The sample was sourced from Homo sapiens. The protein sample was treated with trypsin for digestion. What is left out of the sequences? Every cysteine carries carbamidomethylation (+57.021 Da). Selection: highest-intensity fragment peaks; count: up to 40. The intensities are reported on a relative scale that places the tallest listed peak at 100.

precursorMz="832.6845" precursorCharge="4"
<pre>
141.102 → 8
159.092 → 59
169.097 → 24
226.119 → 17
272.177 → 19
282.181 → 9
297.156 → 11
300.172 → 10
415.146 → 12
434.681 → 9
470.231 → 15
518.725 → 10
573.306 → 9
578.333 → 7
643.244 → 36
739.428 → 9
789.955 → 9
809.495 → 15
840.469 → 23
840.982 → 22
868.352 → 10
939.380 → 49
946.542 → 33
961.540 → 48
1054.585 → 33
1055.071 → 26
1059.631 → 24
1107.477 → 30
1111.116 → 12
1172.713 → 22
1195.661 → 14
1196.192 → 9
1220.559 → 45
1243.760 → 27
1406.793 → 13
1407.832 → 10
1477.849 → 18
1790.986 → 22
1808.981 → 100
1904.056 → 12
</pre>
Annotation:
141.10: internal AP-CO
159.09: Imm-W
169.10: internal AP
226.12: internal PQ
272.18: internal LW-CO
282.18: internal PAL
297.16: internal PQA
300.17: internal LW
415.15: b(4)
470.23: y(4)
643.24: b(6)
739.43: y(13)²⁺
789.96: y(14)²⁺
809.50: y(7)
840.47: y(15)²⁺
868.35: b(8)
939.38: b(9)
946.54: y(8)
961.54: y(17)²⁺
1054.59: y(18)²⁺
1059.63: y(9)
1107.48: b(11)
1111.12: y(19)²⁺
1172.71: y(10)
1220.56: b(12)
1243.76: y(11)
1406.79: y(12)
1477.85: y(13)
1790.99: y(16)-H2O
1808.98: y(16)
1904.06: y(17)-H2O
Ranking:
  N[Deamidated]PSDPMPQAPALWIETTAYALLHLLLHEGK | 70%
  PN[Deamidated]SDPMPQAPALWIETTAYALLHLLLHEGK | 20%
These differ by one swap of neighbours.
Observed mass: 3326.709 Da